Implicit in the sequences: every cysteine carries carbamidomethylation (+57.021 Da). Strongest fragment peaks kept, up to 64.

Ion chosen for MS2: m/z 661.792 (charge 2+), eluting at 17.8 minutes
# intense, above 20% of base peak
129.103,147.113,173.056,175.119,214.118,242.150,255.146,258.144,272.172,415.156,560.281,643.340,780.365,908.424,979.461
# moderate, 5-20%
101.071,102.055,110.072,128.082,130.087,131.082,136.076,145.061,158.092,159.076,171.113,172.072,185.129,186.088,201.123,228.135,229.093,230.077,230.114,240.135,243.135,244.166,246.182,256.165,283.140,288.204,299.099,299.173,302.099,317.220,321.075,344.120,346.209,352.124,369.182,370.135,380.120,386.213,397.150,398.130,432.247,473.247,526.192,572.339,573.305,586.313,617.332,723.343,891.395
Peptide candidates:
- DGGNAQGYSSNPR: almost certain
Modifications: none | Chemical formula: C52H79N19O22 | Bond coverage: 11 of 12 | Protein match: Amiloride-sensitive sodium channel (del-6, Q8MPW0) | Residues: 564-576 | Species: Caenorhabditis elegans | Observed mass: 1321.569 Da
Fragment assignments: {"y1": 175.119, "y2": 272.172, "y3": 386.213, "y4": 473.247, "y5": 560.281, "y6": 723.343, "y7": 780.365, "y8": 908.424, "y9": 979.461, "b2": 173.056, "b3": 230.077, "b4": 344.120, "b5": 415.156, "y1-NH3": 158.092, "y2-NH3": 255.146, "y8-NH3": 891.395, "b5-H2O": 397.150, "b5-NH3": 398.130, "b6-NH3": 526.192, "a2": 145.061, "GN internal": 172.072, "NA internal": 186.088, "GGN internal": 229.093, "Q immonium": 101.071, "Y immonium": 136.076}

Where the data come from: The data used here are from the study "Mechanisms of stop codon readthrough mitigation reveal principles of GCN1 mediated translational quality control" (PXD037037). Organisms in this study: Caenorhabditis elegans and Homo sapiens. Cleaved with trypsin. Spectra from Q Exactive HF, fragmentation method HCD.